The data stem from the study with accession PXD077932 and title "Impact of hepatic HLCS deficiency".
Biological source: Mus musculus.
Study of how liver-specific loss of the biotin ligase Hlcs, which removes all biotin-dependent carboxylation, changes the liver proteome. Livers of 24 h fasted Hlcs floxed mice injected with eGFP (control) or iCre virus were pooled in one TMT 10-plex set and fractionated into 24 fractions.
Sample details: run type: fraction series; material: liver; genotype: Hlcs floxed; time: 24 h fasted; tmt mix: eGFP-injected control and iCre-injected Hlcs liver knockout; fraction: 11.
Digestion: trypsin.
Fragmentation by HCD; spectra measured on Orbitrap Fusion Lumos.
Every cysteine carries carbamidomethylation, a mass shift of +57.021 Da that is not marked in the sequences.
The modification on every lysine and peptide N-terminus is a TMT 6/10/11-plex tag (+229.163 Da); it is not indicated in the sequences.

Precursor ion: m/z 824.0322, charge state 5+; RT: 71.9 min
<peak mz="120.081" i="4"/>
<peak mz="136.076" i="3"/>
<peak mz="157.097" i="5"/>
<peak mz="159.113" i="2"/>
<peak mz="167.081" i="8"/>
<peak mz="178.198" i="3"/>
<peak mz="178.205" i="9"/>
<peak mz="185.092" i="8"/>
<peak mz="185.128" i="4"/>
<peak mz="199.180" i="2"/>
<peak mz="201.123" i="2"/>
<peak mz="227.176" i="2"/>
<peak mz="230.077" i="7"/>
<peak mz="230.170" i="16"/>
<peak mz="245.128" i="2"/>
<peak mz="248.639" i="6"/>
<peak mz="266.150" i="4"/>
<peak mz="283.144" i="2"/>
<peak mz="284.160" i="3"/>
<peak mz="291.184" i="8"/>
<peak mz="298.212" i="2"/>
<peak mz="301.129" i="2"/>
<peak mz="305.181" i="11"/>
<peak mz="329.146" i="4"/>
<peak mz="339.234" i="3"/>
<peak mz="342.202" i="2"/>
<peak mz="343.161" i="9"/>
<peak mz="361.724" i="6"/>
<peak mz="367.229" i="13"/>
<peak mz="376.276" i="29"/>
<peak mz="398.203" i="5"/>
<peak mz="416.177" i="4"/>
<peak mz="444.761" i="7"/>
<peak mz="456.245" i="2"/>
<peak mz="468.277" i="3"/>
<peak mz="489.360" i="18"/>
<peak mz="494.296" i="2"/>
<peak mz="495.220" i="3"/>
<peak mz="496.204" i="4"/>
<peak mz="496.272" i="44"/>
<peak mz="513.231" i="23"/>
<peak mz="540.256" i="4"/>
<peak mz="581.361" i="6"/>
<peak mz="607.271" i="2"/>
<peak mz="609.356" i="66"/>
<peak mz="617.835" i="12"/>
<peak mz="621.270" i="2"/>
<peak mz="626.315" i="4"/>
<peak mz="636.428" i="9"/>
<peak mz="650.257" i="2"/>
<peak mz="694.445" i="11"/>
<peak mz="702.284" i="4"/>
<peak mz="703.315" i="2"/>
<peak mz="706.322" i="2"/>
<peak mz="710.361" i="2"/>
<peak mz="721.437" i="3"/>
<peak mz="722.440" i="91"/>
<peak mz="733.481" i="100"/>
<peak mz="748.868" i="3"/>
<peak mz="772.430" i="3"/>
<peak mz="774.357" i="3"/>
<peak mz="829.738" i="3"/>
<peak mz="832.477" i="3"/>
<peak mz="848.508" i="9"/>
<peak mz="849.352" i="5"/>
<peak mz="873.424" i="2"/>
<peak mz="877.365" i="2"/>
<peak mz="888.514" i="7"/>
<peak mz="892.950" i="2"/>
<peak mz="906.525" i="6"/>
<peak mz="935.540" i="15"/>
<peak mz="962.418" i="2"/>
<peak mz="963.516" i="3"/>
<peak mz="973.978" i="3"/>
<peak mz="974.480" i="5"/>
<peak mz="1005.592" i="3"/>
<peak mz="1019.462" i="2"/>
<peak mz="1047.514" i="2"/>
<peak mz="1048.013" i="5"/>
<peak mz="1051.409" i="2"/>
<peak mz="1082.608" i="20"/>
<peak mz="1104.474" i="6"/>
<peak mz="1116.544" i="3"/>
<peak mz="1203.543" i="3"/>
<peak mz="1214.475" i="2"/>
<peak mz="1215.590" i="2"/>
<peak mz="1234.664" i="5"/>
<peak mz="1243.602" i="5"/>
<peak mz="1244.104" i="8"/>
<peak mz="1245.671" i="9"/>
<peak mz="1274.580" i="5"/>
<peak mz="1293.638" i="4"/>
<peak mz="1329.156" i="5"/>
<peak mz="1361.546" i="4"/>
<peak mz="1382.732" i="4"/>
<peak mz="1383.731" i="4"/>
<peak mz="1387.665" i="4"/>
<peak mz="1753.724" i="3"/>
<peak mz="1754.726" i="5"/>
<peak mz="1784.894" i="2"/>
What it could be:
1) HELLPSVNDIIAVGPTHFYATNDHYFSDPFLK (99%)
Mods: only the fixed ones
Formula: C187[13C]8H285N43[15N]2O53
Calculated mass: 4115.1198 Da
Mass error: +1.2 ppm
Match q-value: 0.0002
Source protein: Serum paraoxonase/arylesterase 2 (Pon2, Q62086)
Residues: 160-191
Species: Mus musculus
Observed mass: 4115.125 Da
Stretches of unproven order: P5-S6, N8-D9, I10-V13, G14-H17, Y19-D23
Ion assignments:
733.481: y4
722.440: b4
609.356: b3
496.272: b2
376.276: y1
513.231: int. PSVND
1082.608: y7
489.360: y2
230.170: intact tag
935.540: y6
367.229: b1
617.835: b9^2
305.181: b3^2
694.445: a4
343.161: int. NDI
848.508: y5
636.428: y3
1245.671: y8
1244.104: y19^2 M+1
167.081: int. PS-H2O
185.092: int. PS
230.077: int. ND
444.761: b6-H2O^2
888.514: b6-H2O
906.525: b6
361.724: b4^2
581.361: a3
248.639: b2^2
1048.013: y15^2 M+1
1234.664: b9
398.203: int. PSVN
974.480: y14^2 M+1
157.097: int. VG
1243.602: y19^2
120.081: immonium F
266.150: int. PSV-H2O
329.146: int. VND
416.177: int. SVND
185.128: int. IA
626.315: int. PSVNDI
1382.732: y9
1383.731: y9 M+1
136.076: immonium Y
468.277: y6^2
973.978: y14^2
1005.592: b7
284.160: int. PSV
339.234: a1
456.245: int. NDII
227.176: int. LL
494.296: b7-H2O^2
1047.514: y15^2
199.180: int. LL-CO
301.129: int. HY
342.202: int. DII
245.128: int. PF
298.212: int. IIA